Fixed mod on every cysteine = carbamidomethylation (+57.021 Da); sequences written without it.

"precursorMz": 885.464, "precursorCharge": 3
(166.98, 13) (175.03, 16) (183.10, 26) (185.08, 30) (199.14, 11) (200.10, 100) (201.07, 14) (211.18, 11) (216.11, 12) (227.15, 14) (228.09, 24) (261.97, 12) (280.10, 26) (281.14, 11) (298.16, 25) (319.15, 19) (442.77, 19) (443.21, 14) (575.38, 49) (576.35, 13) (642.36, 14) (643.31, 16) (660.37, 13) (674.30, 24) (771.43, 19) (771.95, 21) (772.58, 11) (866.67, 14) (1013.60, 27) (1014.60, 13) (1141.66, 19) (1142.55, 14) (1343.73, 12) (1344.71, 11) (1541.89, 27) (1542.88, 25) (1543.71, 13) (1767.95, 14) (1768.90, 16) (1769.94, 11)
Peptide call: NIPSIFNTPEPTTTQEPLVGSQKR
Probability correct: 90%
Modifications: none; Formula: C116H188N32O39; Theoretical neutral mass: 2653.3711 Da; Explained intensity: 59%; Organism: Homo sapiens
Ion assignments: 175.03 is y1, 200.10 is a2, 211.18 is b2-NH3, 216.11 is y3++, 228.09 is b2, 442.77 is y8++ or y12-H2O+++, 575.38 is y5, 576.35 is y5 M+1, 674.30 is y6, 771.43 is y14++, 1013.60 is y9, 1014.60 is y9 M+1, 1141.66 is y10, 1142.55 is y10 M+1, 1343.73 is y12, 1344.71 is y12 M+1, 1541.89 is y14, 1542.88 is y14 M+1, 1767.95 is y16, 1768.90 is y16 M+1

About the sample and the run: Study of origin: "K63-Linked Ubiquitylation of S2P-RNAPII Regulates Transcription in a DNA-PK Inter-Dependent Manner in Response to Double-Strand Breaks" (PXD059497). Material from Homo sapiens was analysed. Recorded for this sample: strain: U2OS; material: cell lysate immunoprecipitate; treatment: neocarzinostatin; time: 2 h; antibody: S2P-RNAPII; extract: immunoprecipitation, on-bead digestion. Digestion of the proteins employed trypsin. The mass spectrometer used was Orbitrap Fusion Lumos, with HCD as the fragmentation method. Fragment m/z values are accurate only to about 0.5.